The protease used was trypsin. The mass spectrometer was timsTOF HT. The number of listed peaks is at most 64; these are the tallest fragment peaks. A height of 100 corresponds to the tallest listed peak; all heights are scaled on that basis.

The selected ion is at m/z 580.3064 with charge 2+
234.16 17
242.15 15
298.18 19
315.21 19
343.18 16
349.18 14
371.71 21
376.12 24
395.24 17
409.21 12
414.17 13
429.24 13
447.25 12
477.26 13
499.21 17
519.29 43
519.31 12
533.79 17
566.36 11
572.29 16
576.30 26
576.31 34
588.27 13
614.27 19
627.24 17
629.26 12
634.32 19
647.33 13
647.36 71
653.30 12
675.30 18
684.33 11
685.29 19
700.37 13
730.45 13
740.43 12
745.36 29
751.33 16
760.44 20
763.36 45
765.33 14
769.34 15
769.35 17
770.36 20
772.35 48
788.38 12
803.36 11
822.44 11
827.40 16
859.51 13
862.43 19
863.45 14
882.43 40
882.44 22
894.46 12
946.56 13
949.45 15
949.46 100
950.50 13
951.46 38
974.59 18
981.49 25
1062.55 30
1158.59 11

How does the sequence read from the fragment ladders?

Precursor: m/z 580.3064; charge: 2+; neutral mass: 1158.598 Da.

y series, C-terminal residue first, counted from water plus a proton (19.018):
y? 519.29: +500.27 = an unread stretch
y? 634.32: +115.03 = D
y? 763.36: +129.04 = E
y? 862.43: +99.07 = V
y? 949.46: +87.03 = S
y? 1062.55: +113.09 = L/I
Subtracting the last y ion from MH+: 97.06 = P

b ions in order from the N-terminus, measured from a proton (1.007):
b? 298.18: +297.17 = an unread stretch
b? 772.35: +474.17 = an unread stretch
Whole peptide (MH+, less water) minus the last b ion: 369.24 = an unread stretch

Between the cleavages of b 772.35 and y 519.29, by the precursor mass: 131.03 = M

These steps get as far as PLSVEDM(369.24 Da), leaving the gaps open. Any L could be I.

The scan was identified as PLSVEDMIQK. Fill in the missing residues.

The gap of 369.24 is IQK, calculated 369.238.
Total: 1158.595 Da calculated, 1158.598 Da from the precursor.

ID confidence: 0.99
Explained peaks:
mz,ion
519.29,y4
634.32,y5 +D
763.36,y6 +E
862.43,y7 +V
949.46,y8 +S
1062.55,y9 +L
298.18,b3 +PLS
772.35,b7
745.36,y6-H2O
376.12,int(EDM)
429.24,int(LSVE)